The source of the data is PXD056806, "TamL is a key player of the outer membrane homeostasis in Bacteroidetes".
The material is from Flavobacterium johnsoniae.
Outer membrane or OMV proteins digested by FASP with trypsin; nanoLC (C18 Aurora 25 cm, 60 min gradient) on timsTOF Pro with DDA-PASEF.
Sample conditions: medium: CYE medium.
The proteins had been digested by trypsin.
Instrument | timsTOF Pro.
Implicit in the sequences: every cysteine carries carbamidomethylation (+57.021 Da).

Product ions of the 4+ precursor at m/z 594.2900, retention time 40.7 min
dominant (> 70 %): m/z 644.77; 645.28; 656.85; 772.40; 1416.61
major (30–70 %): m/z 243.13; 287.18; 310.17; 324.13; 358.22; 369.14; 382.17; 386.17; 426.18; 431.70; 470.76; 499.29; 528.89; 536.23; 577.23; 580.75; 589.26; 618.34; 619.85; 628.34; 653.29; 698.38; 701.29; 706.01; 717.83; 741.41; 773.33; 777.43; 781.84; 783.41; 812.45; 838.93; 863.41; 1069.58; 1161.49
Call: IEKDLAAAQEQWEEDSKNNR (90%)
PTMs: none
Formula: C99H156N30O38
Error: +4.7 ppm
Protein: ATP-dependent Clp protease ATP-binding subunit ClpC (SAMN05444388_105331, A0A1M5PDC3)
Location: 479-498
Species: Flavobacterium johnsoniae
Precursor neutral mass: 2373.131 Da
Residues the ladder does not order: I1-E2, K3-A7, W12-E13, E14-D15, S16-R20
Annotated peaks: 618.34 (y_5) | 431.70 (y_7^2) | 589.26 (y_9^2) | 653.29 (y_10^2) | 717.83 (y_11^2) | 781.84 (y_12^2) | 243.13 (b_2) | 741.41 (b_7) | 812.45 (b_8) | 470.76 (b_9^2) | 580.75 (y_9-NH3^2) | 644.77 (y_10-NH3^2) | 1416.61 (y_11-H2O) | 773.33 (y_12-NH3^2) | 386.17 (int. QEQ)